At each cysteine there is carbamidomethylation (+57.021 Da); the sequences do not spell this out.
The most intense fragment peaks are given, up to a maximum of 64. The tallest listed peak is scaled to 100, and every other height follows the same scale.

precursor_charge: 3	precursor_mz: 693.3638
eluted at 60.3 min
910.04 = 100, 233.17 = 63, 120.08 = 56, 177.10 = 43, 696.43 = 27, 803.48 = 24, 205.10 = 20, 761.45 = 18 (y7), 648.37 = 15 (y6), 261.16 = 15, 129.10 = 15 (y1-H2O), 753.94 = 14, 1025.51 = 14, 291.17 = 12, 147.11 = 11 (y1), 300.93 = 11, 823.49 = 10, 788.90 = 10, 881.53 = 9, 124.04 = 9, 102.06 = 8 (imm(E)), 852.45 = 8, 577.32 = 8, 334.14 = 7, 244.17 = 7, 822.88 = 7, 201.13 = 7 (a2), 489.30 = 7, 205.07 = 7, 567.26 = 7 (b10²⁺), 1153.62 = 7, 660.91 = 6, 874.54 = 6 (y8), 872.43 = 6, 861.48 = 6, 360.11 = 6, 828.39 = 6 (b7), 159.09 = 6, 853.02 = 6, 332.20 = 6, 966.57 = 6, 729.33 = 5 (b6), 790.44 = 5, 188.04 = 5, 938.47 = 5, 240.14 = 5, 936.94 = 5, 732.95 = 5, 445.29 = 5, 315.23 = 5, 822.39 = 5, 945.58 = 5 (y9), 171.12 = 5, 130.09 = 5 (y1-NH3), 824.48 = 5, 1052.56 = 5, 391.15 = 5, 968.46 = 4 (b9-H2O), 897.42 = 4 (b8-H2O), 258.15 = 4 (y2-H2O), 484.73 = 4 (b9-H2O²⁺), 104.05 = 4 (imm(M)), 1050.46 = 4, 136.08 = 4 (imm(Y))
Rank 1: DLHAEYVSAM(+15.99)ALIATSIEK (confidence 0.90)
PTMs: oxidation on M10
Calculated mass: 2077.0402 Da
Error: +14.1 ppm
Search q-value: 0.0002
Protein's organism: Carnobacterium maltaromaticum
Neutral mass: 2077.070 Da
Order taken from the database: D1-Y6, S8-M10, A14-E18

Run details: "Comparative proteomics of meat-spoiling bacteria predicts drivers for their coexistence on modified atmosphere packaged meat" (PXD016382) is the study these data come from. Digestion of the proteins employed trypsin. For these measurements the instrument was Q Exactive HF-X and fragmentation was done by HCD.